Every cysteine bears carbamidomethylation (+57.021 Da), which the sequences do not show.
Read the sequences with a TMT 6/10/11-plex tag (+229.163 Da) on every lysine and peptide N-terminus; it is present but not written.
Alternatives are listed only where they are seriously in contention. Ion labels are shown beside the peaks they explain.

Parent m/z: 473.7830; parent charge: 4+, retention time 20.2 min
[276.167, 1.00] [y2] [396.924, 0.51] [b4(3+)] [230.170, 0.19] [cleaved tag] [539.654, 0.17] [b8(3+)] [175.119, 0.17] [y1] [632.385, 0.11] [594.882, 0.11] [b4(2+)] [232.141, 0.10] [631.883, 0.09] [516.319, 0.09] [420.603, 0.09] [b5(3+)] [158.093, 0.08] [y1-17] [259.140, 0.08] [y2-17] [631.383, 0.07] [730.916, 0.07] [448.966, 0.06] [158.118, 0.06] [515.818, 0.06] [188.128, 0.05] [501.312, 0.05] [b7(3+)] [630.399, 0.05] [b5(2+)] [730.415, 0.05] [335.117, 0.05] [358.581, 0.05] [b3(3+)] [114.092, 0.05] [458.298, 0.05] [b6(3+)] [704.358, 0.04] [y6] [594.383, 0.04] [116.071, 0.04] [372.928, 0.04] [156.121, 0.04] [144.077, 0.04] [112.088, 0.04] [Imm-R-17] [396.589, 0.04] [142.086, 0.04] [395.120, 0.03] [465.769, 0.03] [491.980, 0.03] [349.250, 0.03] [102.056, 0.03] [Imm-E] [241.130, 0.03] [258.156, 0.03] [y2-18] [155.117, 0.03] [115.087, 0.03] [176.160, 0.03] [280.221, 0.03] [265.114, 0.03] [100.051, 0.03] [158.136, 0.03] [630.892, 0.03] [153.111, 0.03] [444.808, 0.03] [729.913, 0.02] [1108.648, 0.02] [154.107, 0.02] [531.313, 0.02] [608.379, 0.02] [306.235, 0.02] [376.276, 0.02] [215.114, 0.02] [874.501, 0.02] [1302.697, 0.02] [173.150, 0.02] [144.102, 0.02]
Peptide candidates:
- KKEDALEDTR [confident, 98%]
Chemical formula: C73[13C]12H145N18[15N]3O26
Error: +2.4 ppm
Share of listed intensity explained: 59%
Backbone bonds with an ion: 7 of 9
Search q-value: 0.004
Observed mass: 1891.103 Da

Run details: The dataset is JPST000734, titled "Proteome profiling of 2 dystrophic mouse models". Species of origin: Mus musculus. Conditions of this sample: strain: C57BL/6 background; material: tibialis anterior muscle; health: mixed: healthy and Duchenne muscular dystrophy models; time: 16 weeks of age; multiplexed genotypes: wild type, mdx, mdx52 (3 mice each); fraction: IEF fraction 70. The peptides result from digestion with trypsin. MS/MS on Q Exactive, fragmentation by HCD.